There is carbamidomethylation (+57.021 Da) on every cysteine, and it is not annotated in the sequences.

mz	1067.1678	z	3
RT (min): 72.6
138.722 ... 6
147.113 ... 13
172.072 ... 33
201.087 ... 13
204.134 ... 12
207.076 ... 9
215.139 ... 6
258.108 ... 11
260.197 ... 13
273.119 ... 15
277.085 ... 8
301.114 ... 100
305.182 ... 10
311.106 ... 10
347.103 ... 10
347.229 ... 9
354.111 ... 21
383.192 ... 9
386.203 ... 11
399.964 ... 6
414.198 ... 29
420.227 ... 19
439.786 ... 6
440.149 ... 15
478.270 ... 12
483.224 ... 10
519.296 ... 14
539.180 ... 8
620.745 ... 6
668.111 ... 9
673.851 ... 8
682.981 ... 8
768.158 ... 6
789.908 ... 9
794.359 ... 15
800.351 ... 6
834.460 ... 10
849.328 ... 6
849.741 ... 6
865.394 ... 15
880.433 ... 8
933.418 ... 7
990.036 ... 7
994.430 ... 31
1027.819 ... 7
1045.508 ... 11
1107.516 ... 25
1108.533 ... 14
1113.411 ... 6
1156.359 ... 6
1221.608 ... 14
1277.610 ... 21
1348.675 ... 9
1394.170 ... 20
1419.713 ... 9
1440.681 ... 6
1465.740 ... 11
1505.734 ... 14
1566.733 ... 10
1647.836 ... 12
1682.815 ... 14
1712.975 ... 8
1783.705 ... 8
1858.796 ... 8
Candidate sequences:
  (carb)-GAEISEENSEGGLHVDLAQIIEACDVCLK [firm, 99%]
Modified residues: carbamylation on the N-terminus; Elemental formula: C132H215N37O51S2; Mass error: +0.2 ppm; Share of listed intensity explained: 46%; Backbone bonds with an ion: 13 of 28; Source protein: Eukaryotic translation initiation factor 3 subunit M (EIF3M, Q7L2H7); Protein's organism: Homo sapiens
Annotated peaks:
ion	m/z
y(1)	147.113
b(2)	172.072
internal AE	201.087
y(2)	260.197
a(3)	273.119
b(3)	301.114
internal ACD	347.103
a(4)	386.203
b(4)	414.198
y(3)	420.227
b(5)-H2O	483.224
y(4)	519.296
y(6)	794.359
y(7)	865.394
y(8)	994.430
y(9)	1107.516
y(11)	1348.675
y(12)	1419.713

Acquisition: The sample comes from Homo sapiens. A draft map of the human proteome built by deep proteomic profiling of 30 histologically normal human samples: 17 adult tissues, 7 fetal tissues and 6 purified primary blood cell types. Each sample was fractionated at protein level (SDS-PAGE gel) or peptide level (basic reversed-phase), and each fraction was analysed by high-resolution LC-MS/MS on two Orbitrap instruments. Experimental condition: clinical group: histologically normal; time: adult; material: monocytes; extract: basic reversed-phase peptide fractionation; method: basic reversed-phase fractionation, LTQ Orbitrap Elite; fraction: 12. Digestion of the proteins employed trypsin. Dissociation method: HCD.